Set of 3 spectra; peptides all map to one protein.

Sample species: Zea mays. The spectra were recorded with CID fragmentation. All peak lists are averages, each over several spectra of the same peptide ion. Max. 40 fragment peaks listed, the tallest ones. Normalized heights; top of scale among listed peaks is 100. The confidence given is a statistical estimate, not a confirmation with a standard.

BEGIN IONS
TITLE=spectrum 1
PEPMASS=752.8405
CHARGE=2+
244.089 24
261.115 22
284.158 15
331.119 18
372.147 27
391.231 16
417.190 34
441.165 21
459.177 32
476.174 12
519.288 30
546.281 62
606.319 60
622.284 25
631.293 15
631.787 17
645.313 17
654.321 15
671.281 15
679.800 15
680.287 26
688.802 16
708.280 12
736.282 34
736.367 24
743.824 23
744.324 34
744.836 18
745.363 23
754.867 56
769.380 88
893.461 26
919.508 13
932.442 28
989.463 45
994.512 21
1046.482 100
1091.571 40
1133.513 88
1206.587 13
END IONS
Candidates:
1) GADQSGGYYSQLMK - high, 99%
Assignments:
244.09: b3
331.12: internal DQS
372.15: b4
391.23: y3
441.17: b5-H2O
459.18: b5
519.29: y4
606.32: y5
622.28: y11-H2O(2+)
631.29: y11(2+)
631.79: y11(2+)+i
679.80: y12-H2O(2+)
680.29: y12-NH3(2+)
688.80: y12(2+)
708.28: a8
736.28: b8
743.82: precursor-H2O(2+)
744.32: precursor-H2O(2+)+i
744.84: precursor-H2O(2+)+2i
769.38: y6
932.44: y7
989.46: y8
1046.48: y9
1133.51: y10

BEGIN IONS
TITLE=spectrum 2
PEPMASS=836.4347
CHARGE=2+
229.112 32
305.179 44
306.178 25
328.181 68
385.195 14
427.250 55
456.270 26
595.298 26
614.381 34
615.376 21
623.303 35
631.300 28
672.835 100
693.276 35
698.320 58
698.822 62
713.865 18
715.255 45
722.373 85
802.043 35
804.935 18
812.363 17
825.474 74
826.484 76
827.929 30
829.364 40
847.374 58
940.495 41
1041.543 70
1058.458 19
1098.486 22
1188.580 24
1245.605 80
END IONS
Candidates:
1) EVVVGM[Oxidation]TDPNPIVASK - high, 99%
Assignments:
229.11: b2
305.18: y3
328.18: b3
427.25: b4
614.38: y6
615.38: y6+i
623.30: y12(2+)
631.30: b6
672.84: y13(2+)
713.87: y14-NH3(2+)
722.37: y14(2+)
825.47: y8
826.48: y8+i
829.36: b8-H2O
847.37: b8
940.50: y9
1041.54: y10
1058.46: b10
1188.58: y11
1245.61: y12

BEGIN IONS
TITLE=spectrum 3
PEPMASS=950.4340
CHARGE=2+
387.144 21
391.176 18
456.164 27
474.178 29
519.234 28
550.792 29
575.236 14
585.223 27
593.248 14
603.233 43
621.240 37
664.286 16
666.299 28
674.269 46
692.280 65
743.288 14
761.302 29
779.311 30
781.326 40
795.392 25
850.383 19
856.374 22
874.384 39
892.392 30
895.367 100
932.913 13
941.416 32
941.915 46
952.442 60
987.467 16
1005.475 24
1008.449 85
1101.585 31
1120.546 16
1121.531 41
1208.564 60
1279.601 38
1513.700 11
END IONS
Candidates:
1) EAGESFASLLNDFQEDK - high, 99%
Assignments:
387.14: b4
391.18: y3
456.16: b5-H2O
474.18: b5
519.23: y4
593.25: a6
603.23: b6-H2O
621.24: b6
664.29: a7
666.30: y5
674.27: b7-H2O
692.28: b7
761.30: b8-H2O
779.31: b8
781.33: y6
850.38: y15(2+)
874.38: b9-H2O
892.39: b9
895.37: y7
941.42: precursor-H2O(2+)
941.92: precursor-NH3(2+)
987.47: b10-H2O
1005.48: b10
1008.45: y8
1121.53: y9
1208.56: y10
1279.60: y11
1513.70: y13

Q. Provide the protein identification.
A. Riboflavin biosynthesis protein PYRD, chloroplastic (PYRD, B6TRH4).

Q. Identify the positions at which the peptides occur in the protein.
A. EVVVGMTDPNPIVASK (140-155), GADQSGGYYSQLMK (213-226), EAGESFASLLNDFQEDK (326-342).

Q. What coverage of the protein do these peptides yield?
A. covered=47; length=392 residues; coverage=12%